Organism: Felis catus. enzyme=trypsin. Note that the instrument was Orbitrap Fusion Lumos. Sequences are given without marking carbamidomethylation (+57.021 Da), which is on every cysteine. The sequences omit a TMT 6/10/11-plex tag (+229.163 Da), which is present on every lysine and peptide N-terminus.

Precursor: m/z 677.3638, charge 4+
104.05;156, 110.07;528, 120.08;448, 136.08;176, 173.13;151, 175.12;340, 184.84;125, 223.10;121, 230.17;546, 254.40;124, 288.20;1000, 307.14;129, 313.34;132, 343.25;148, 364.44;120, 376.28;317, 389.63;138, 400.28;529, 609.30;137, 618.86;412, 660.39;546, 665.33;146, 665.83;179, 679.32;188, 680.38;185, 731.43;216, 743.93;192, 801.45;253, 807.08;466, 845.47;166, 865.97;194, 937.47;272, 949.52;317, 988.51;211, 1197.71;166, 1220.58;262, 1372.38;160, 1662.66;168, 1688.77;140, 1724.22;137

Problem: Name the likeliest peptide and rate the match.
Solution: LGPYAGGMEDHLSFLEKDLR
Certainty: 0.99
Next best: none found

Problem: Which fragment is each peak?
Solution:
m/z 175.12: y(1)
m/z 288.20: y(2)
m/z 618.86: y(8)^2
m/z 743.93: y(10)^2
m/z 801.45: y(11)^2
m/z 865.97: y(12)^2
m/z 988.51: y(15)^2
m/z 343.25: b(1)
m/z 400.28: b(2)
m/z 660.39: b(4)
m/z 731.43: b(5)
m/z 845.47: b(7)
m/z 1220.58: b(10)
m/z 679.32: b(11)^2
m/z 807.08: b(18)^3
m/z 104.05: Imm-M
m/z 110.07: Imm-H
m/z 120.08: Imm-F
m/z 136.08: Imm-Y
m/z 230.17: whole tag